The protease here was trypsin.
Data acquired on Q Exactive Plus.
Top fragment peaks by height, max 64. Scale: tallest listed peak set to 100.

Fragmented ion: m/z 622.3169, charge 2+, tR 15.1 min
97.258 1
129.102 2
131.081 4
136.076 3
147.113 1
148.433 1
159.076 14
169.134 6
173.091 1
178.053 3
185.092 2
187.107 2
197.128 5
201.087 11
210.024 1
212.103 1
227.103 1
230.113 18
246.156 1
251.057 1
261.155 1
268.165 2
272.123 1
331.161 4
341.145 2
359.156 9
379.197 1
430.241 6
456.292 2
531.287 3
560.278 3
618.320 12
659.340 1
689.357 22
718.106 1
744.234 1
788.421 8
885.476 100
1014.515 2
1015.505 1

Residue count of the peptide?
13 residues in total.

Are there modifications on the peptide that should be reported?
Negative.

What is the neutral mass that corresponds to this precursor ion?
Neutral mass: 1242.619 Da; formula: (m/z − 1.00728) × 2.

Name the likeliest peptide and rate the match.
{"SAAEPVASTPASR": 0.99}

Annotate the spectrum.
430.24,y4
531.29,y5
618.32,y6
689.36,y7
788.42,y8
885.48,y9
1014.52,y10
159.08,b2
230.11,b3
359.16,b4
212.10,b3-H2O
341.15,b4-H2O
131.08,a2
331.16,a4
169.13,internal PV-CO
173.09,internal AE-CO
197.13,internal PV
201.09,internal AE
227.10,internal EP
268.17,internal PVA
272.12,internal AAE

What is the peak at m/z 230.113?
m/z 230.113 is identified as b3, representing the first 3 residues (SAA), charge 1+.

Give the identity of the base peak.
The ion y9 gives the peak at m/z 885.476; it corresponds to the last 9 residues (PVASTPASR), charge 1+.

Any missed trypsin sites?
Missed cleavages: none.